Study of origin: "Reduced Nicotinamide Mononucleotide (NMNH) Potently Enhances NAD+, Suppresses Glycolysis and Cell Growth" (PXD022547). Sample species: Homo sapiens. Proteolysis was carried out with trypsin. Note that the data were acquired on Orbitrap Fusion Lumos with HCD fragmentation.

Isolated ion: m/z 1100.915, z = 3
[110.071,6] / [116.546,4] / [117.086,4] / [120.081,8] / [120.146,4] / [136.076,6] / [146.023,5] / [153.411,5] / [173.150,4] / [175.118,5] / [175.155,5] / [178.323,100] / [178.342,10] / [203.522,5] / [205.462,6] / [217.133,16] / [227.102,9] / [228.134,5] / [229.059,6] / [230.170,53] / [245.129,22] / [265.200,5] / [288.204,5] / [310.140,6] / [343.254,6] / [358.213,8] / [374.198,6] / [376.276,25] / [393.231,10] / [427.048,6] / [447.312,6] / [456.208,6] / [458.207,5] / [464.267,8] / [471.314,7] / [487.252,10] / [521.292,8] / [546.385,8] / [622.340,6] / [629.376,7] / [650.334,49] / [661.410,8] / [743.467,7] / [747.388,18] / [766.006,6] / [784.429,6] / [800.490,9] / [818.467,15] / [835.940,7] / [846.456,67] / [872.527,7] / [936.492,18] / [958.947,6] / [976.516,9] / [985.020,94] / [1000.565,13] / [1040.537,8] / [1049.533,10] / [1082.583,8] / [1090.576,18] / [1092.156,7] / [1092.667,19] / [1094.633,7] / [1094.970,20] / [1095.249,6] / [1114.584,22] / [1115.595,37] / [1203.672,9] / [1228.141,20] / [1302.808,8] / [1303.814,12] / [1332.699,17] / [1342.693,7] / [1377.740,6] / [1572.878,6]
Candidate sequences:
#1 (+229.16)-YAGEPVPFIEPPESFEFYAQQLRK(+229.16), fairly confident, 90%
Mods: a TMT 6/10/11-plex tag on the N-terminus and a TMT 6/10/11-plex tag on K24 | Matched intensity: 48% | Bonds covered: 11 of 23 | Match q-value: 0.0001 | Protein match: Leucine-rich PPR motif-containing protein, mitochondrial (LRPPRC, P42704) | Location: 1365-1388 | Taxon: Homo sapiens | Precursor neutral mass: 3299.723 Da
Ion assignments: 120.081 Imm-F, 136.076 Imm-Y, 230.170 tag ion, 358.213 int PFI, 376.276 y1, 393.231 b1, 464.267 b2, 487.252 int PFIE, 521.292 b3, 622.340 a4, 650.334 b4, 747.388 b5, 846.456 b6, 936.492 y13^2, 976.516 y14-NH3^2, 985.020 y14^2, 1040.537 y15-H2O^2, 1049.533 y15^2, 1090.576 b8, 1095.249 precursor-NH3^3, 1203.672 b9, 1228.141 y18^2, 1332.699 b10